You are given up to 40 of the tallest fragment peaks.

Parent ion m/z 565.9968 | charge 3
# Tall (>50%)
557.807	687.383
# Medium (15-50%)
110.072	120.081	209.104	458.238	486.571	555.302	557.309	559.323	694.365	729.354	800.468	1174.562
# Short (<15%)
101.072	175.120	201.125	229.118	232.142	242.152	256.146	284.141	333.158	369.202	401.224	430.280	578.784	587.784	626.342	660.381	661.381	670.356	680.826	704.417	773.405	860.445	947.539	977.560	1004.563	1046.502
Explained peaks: y1 +R = 175.12, y2 +G = 232.14, y4 +PE = 458.24, y5 +V = 557.31, y6 +H = 694.37, y9 +GLI = 977.56, b2 +AH = 209.10, immonium H = 110.07
Proposed sequence: AHNIVALGLIHVPEGR - fairly confident, 90%
Chemical formula: C76H126N24O20; Monoisotopic mass: 1694.9580 Da; Share of listed intensity explained: 20%; Bonds covered: 7 of 15; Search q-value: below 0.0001; From protein: ABC transporter (DEACI_1616, A0A8S0VWK1); Protein positions: 74-89; Organism: Acididesulfobacillus acetoxydans; Order taken from the database: A1-H2, N3-L7, G8-I10, P13-E14
Looks chimeric with: AGIPWQDASFASVHGR (3+, m/z 566.96): b3 = 242.15, y3 = 369.20, y5 = 555.30, y6 = 626.34, y7 = 773.41, y8 = 860.45, y10 = 1046.50, y11 = 1174.56

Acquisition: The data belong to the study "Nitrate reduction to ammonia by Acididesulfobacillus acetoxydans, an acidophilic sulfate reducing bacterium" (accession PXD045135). Sample species: Acididesulfobacillus acetoxydans. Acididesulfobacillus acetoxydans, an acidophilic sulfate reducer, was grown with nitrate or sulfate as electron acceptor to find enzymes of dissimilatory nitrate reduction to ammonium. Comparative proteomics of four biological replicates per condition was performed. Sample conditions: strain: DSM 29876; material: cells; medium: anoxic basal medium with glycerol and yeast extract; time: mid-exponential phase; treatment: nitrate as electron acceptor (20 mM nitrate). Enzymatic digestion was performed using trypsin. Precursors were fragmented using HCD; instrument: Orbitrap Exploris 480.